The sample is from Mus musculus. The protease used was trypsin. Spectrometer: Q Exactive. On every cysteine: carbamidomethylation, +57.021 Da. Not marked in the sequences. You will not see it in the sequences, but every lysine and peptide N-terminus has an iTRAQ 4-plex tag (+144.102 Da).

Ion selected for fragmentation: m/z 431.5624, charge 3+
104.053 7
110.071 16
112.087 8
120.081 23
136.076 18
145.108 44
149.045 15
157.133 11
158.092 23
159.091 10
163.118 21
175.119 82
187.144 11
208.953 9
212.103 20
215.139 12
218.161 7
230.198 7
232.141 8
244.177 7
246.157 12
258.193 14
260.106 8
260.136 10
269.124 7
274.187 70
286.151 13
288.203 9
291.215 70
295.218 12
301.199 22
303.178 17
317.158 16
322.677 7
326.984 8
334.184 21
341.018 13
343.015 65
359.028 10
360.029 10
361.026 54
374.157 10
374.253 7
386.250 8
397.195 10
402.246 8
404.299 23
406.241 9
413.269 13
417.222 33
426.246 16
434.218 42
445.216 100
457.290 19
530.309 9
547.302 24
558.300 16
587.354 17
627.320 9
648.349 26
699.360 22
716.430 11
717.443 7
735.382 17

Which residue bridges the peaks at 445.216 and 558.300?
Subtraction gives 113.084, which matches the residue mass of leucine or isoleucine (L/I) (113.084).

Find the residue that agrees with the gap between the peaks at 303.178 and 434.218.
Difference 131.040, in line with methionine (M) (residue mass 131.040).

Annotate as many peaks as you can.
y1 +R 175.119 | y2 +Q 303.178 | y3 +M 434.218 | y4 +L 547.302 | y5 +T 648.349 | y6 +S 735.382 | b1 +N[Deamidated] 260.136 | b2 +G 317.158 | b3 +Q 445.216 | b4 +I 558.300 | y1-NH3 158.092 | y2-NH3 286.151 | b5-H2O 627.320 | a1 232.141 | a3 417.222 | a4 530.309 | Imm-M 104.053 | Imm-R-NH3 112.087 | whole tag 145.108

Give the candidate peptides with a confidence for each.
N[Deamidated]GQISTLMQR 99%